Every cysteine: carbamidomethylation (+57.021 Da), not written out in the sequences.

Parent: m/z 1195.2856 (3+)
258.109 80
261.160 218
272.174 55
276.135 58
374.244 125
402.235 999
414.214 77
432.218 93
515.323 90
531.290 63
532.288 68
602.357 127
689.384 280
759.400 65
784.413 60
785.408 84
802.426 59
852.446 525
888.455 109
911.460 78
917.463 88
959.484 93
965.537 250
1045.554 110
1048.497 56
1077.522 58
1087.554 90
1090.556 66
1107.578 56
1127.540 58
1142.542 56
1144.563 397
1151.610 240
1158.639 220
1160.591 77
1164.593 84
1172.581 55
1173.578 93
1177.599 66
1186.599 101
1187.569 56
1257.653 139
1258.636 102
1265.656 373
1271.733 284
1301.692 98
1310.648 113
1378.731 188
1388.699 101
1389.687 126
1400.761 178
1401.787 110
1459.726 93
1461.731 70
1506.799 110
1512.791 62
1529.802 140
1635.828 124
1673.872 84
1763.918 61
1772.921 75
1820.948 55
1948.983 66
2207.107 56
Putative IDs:
#1 LFILDEADKLLEEGSFQEQINWIYSSLPASK: very high, 99%
Mods: none
Elemental formula: C165H251N37O52
Calculated mass: 3582.8134 Da
Error: +6.0 ppm
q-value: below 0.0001
From protein: Probable ATP-dependent RNA helicase DDX20 (DDX20, Q9UHI6)
Location: 207-237
Order not fixed by the main ion series: L1-F2, L4-D5, E6-A7, G14-S15, P28-K31
Fragment ions: 258.109 is internal QE, 261.160 is b_2, 276.135 is internal FQ, 374.244 is b_3, 402.235 is y_4, 414.214 is internal INW, 515.323 is y_5, 602.357 is b_5, 689.384 is y_7, 784.413 is b_7-H2O, 785.408 is b_14-NH3++, 802.426 is b_7, 852.446 is y_8, 917.463 is b_8, 965.537 is y_9, 1045.554 is b_9, 1151.610 is y_10, 1158.639 is b_10, 1265.656 is y_11, 1271.733 is b_11, 1378.731 is y_12, 1400.761 is b_12, 1506.799 is y_13, 1512.791 is b_13-NH3, 1529.802 is b_13, 1635.828 is y_14, 1673.872 is b_15, 1763.918 is y_15, 1820.948 is b_16, 1948.983 is b_17

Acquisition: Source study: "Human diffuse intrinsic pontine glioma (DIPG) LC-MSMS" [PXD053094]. Source species: Homo sapiens. Sample details: material: anti-Flag immunoprecipitate from whole-cell lysate; extract: Flag affinity pull-down, SDS-PAGE gel bands. For digestion, trypsin was used. Data were collected with HCD fragmentation on Q Exactive HF.